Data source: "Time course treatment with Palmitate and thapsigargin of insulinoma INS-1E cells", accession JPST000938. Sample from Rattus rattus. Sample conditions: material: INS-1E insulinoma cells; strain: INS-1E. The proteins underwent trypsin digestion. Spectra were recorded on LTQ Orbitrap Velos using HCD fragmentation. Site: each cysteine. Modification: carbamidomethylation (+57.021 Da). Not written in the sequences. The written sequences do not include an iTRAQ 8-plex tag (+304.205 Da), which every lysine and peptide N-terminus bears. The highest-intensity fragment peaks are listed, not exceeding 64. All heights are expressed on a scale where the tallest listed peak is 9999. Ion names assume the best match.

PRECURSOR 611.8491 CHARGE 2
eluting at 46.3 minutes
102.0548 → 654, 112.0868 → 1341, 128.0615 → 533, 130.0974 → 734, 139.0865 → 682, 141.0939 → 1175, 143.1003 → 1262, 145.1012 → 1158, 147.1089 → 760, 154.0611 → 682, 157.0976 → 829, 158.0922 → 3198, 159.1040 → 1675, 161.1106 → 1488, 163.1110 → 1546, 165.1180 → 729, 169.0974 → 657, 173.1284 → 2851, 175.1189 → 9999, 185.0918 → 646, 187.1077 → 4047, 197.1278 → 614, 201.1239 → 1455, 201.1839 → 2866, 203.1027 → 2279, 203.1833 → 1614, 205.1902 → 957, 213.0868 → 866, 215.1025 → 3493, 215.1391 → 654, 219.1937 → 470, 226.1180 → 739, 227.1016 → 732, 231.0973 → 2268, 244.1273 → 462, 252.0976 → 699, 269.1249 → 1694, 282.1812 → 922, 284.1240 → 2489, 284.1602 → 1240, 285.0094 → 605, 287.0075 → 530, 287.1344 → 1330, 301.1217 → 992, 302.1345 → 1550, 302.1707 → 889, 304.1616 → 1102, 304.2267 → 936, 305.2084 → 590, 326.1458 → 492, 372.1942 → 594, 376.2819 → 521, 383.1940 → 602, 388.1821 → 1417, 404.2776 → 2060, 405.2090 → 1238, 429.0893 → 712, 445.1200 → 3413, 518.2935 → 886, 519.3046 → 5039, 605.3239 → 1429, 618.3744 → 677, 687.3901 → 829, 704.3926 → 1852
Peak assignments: y1 at 175.1189 | y2 at 304.1616 | y3 at 405.2090 | y4 at 518.2935 | y5 at 605.3239 | y6 at 704.3926 | b1 at 404.2776 | b2 at 519.3046 | b3 at 618.3744 | y1-NH3 at 158.0922 | y2-NH3 at 287.1344 | y3-NH3 at 388.1821 | b4-H2O at 687.3901 | a1 at 376.2819 | internal-DVS-H2O at 284.1240 | internal-SLT-H2O at 284.1602 | internal-DVS at 302.1345 | internal-SLT at 302.1707 | imm. E at 102.0548 | imm. R-NH3 at 112.0868 | intact tag at 305.2084
Putative IDs:
#1 VDVSLTER (prob. 99%)
Theoretical neutral mass: 1221.6872 Da | Mass error: -2.9 ppm | Share of listed intensity explained: 43% | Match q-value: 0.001